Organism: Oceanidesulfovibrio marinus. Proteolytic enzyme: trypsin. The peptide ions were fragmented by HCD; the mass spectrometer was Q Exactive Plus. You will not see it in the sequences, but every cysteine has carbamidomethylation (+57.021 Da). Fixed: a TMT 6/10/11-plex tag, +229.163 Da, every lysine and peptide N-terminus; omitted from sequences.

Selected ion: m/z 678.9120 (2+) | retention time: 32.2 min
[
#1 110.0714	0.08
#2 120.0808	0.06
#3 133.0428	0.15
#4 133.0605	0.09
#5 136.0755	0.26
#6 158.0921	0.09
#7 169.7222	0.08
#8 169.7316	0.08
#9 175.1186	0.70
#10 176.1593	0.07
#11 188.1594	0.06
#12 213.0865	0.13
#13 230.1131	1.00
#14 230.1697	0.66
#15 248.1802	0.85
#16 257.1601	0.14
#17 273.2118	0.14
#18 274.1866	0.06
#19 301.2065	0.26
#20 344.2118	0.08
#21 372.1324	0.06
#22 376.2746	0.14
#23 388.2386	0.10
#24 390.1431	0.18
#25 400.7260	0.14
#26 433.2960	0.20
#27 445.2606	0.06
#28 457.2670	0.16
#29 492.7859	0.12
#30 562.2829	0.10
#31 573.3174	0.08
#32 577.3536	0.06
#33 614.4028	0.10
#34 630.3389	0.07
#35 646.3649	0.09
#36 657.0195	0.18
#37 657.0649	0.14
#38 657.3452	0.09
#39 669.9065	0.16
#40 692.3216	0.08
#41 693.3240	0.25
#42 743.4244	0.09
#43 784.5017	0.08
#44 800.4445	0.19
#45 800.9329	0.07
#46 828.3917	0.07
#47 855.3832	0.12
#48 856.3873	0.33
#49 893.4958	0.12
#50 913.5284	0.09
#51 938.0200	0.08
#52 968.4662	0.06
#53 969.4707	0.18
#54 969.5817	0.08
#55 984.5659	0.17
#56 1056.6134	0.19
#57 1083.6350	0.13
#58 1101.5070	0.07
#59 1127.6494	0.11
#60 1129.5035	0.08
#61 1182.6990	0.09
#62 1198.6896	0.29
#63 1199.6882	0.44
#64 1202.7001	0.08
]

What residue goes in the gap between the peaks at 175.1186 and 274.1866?
The peaks are 99.0680 apart, matching valine (V) with residue mass 99.0684.

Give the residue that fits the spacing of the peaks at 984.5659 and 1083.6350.
Here the gap is 99.0691, a match for valine (V) with its residue mass of 99.0684.

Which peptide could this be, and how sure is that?
#1 ASGQGLGLAVVR 99%

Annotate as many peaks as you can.
158.0921 y1-NH3; 175.1186 y1; 230.1697 intact tag; 257.1601 y2-NH3; 273.2118 a1; 274.1866 y2; 301.2065 b1; 388.2386 b2; 445.2606 b3; 573.3174 b4; 614.4028 y6; 630.3389 b5; 669.9065 parent-H2O++; 743.4244 b6; 784.5017 y8; 800.4445 b7; 913.5284 b8; 969.5817 y10; 984.5659 b9; 1056.6134 y11; 1083.6350 b10; 1182.6990 b11